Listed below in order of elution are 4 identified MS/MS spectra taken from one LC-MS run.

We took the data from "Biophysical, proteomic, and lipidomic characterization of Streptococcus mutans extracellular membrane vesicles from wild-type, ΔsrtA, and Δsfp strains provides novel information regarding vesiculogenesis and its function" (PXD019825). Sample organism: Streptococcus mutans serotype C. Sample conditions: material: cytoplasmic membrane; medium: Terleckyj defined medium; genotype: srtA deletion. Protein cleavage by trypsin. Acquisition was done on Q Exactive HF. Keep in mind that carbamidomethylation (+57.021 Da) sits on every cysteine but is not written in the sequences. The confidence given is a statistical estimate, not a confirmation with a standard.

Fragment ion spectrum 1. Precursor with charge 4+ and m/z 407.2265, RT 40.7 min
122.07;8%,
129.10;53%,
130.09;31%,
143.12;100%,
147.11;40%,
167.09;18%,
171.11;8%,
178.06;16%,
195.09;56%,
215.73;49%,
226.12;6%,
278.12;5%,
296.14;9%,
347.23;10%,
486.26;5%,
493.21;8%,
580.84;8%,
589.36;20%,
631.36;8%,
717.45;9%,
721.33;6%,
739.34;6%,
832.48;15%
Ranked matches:
1. GLGHTGGTLDKLESIK | confident, 99%
Calculated mass: 1624.8784 Da; Error: -0.9 ppm
Peak assignments:
129.10: y1-H2O
130.09: y1-NH3
143.12: a2
147.11: y1
167.09: internal GH-CO
171.11: b2
195.09: internal GH
278.12: internal GHT-H2O
296.14: internal GHT
347.23: y3
580.84: y11^2
589.36: y5
631.36: y12^2
717.45: y6
832.48: y7

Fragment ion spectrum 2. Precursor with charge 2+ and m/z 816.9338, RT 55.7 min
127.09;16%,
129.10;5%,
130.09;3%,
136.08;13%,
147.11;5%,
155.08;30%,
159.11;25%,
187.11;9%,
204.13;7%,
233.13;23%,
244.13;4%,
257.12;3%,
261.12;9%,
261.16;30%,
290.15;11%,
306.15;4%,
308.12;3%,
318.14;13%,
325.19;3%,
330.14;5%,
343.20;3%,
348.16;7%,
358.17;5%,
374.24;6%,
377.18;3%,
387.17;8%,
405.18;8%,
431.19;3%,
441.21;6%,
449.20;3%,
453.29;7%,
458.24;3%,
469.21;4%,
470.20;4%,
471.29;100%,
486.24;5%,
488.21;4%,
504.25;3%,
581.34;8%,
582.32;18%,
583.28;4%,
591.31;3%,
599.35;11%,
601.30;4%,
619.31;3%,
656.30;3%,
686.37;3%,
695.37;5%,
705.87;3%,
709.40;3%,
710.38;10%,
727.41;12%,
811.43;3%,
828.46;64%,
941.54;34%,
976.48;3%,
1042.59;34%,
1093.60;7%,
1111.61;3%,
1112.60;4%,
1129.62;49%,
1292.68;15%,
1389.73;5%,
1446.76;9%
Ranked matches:
1. SVGPYSTITQQPLGGK | confident, 99%
Calculated mass: 1631.8519 Da; Error: +0.7 ppm
Peak assignments:
127.09: internal GP-CO
129.10: y1-H2O
130.09: y1-NH3
136.08: imm Y
147.11: y1
155.08: internal GP
159.11: a2
187.11: b2
204.13: y2
233.13: internal PY-CO
244.13: b3
257.12: internal QQ
261.12: internal PY
261.16: y3
318.14: internal GPY
325.19: internal PLGG
330.14: internal PYS-H2O
343.20: internal ITQ
348.16: internal PYS
358.17: internal TQQ
374.24: y4
405.18: internal GPYS
449.20: internal PYST
471.29: y5
486.24: b5-H2O
504.25: b5
582.32: y6-NH3
599.35: y6
686.37: y13-H2O^2
695.37: y13^2
710.38: y7-NH3
727.41: y7
811.43: y8-NH3
828.46: y8
941.54: y9
1042.59: y10
1111.61: y11-H2O
1112.60: y11-NH3
1129.62: y11
1292.68: y12
1389.73: y13
1446.76: y14

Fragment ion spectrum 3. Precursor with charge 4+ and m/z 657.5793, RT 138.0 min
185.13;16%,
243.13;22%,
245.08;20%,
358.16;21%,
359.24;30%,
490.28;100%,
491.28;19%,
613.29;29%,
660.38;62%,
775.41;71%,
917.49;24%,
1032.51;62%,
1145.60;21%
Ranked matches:
1. IENQQGIDNIDEIIDAADGIMIAR | fairly confident, 90%
Calculated mass: 2626.2908 Da; Error: -1.0 ppm
Peak assignments:
185.13: internal IA
243.13: b2
245.08: internal DE
359.24: y3
490.28: y4
613.29: b5
660.38: y6
775.41: y7
917.49: y9
1032.51: y10
1145.60: y11

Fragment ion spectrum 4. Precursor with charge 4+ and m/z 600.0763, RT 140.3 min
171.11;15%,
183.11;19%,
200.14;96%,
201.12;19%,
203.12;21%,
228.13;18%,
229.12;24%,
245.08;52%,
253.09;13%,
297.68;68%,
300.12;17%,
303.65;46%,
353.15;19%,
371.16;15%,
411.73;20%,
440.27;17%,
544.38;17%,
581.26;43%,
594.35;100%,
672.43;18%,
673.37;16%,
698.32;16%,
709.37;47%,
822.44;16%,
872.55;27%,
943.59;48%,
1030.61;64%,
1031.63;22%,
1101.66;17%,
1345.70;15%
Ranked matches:
1. NLPDSAIDLLDEASATVQGLVKK | fairly confident, 90%
Calculated mass: 2396.2799 Da; Error: -1.6 ppm
Peak assignments:
200.14: a2
228.13: b2
300.12: internal PDS
371.16: internal PDSA
544.38: y5
581.26: b6-NH3
672.43: y6
673.37: y13^2
872.55: y8
943.59: y9
1030.61: y10
1101.66: y11